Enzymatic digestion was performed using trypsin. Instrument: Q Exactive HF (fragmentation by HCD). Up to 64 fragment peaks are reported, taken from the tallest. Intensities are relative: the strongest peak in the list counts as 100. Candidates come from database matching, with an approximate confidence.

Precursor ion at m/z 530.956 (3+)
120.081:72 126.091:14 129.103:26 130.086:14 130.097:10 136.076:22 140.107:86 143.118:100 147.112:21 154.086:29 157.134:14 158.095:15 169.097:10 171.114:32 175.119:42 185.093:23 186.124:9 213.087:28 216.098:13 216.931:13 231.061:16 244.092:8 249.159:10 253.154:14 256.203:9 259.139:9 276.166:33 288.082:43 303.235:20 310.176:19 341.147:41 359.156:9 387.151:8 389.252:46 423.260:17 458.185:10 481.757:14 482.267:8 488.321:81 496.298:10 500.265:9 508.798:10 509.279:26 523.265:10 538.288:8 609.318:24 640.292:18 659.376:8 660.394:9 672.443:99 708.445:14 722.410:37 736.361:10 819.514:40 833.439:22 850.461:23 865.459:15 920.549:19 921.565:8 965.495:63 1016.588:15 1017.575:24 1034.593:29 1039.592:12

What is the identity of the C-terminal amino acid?
Residue: arginine (R).

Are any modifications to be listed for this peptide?
Yep: propionylation on K10.

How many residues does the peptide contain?
Length: 14 residues.

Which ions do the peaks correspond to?
175.119 [y1]; 276.166 [y2]; 389.252 [y3]; 488.321 [y4]; 672.443 [y5]; 819.514 [y6]; 920.549 [y7]; 1034.593 [y8]; 171.114 [b2]; 458.185 [b5]; 158.095 [y1-NH3]; 259.139 [y2-NH3]; 186.124 [y3-H2O++]; 1016.588 [y8-H2O]; 1017.575 [y8-NH3]; 508.798 [y8-H2O++]; 143.118 [a2]; 216.098 [internal-NT]; 231.061 [internal-DD]; 288.082 [internal-DDG]; 387.151 [internal-VDDG]; 120.081 [imm(F)]

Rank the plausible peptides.
#1 AVDDGVNTFK[+56.0262]VLTR, 0.90

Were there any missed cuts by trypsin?
None were missed.